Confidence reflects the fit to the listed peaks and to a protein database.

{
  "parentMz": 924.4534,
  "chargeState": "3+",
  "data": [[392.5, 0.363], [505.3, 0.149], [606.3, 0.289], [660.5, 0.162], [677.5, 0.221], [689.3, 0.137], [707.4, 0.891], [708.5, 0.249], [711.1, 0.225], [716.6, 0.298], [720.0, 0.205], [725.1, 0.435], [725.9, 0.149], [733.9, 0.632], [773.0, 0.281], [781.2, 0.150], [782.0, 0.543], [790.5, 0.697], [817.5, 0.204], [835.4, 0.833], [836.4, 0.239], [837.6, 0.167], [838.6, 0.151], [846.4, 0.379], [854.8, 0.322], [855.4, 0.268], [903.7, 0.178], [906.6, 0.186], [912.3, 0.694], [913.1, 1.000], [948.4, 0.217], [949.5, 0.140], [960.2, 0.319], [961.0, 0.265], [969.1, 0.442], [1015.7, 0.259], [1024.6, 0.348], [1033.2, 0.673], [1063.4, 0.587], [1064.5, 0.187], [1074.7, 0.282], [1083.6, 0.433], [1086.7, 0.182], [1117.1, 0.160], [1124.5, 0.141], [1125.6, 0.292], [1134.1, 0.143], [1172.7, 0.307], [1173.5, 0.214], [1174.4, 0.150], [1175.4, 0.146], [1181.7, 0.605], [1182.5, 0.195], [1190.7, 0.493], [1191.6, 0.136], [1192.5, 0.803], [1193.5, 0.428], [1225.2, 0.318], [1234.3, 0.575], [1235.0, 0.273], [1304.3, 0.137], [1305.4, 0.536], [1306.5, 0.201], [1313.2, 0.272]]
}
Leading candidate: FNHNSPENNLDALLEDLQTTISGTK, 0.99
Elemental formula: C118H187N33O44; Calculated monoisotopic mass: 2770.3410 Da; Precursor error: -0.9 ppm; Explained intensity: 54%; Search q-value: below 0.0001; Source protein: Uncharacterized protein (BEMITA_LOCUS5650, A0A9P0F3E4)
Identified fragments: y5 505.3, y6 606.3, b12 2+ 677.5, y7-H2O 689.3, y7 707.4, y7 13C 708.5, b13 2+ 733.9, b14 2+ 790.5, y8 835.4, y8 13C 836.4, b15 2+ 854.8, b16 2+ 912.3, y9 948.4, y9 13C 949.5, b17 2+ 969.1, b18 2+ 1033.2, y10 1063.4, y10 13C 1064.5, b19-H2O 2+ 1074.7, b19 2+ 1083.6, y20 2+ 1086.7, b20 2+ 1134.1, b21 2+ 1190.7, y11 1192.5, y11 13C 1193.5, b22 2+ 1234.3, y12 1305.4, y12 13C 1306.5

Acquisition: This sample is of Bemisia tabaci origin. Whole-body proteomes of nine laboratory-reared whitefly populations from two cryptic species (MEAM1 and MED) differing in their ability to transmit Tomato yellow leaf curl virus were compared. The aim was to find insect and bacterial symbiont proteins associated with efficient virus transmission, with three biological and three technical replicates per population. Sample conditions: material: whole adult insects; medium: cotton seedlings. Proteins were proteolysed with trypsin. Acquisition instrument: LTQ Orbitrap Velos. Fragment tolerance: 0.5 m/z.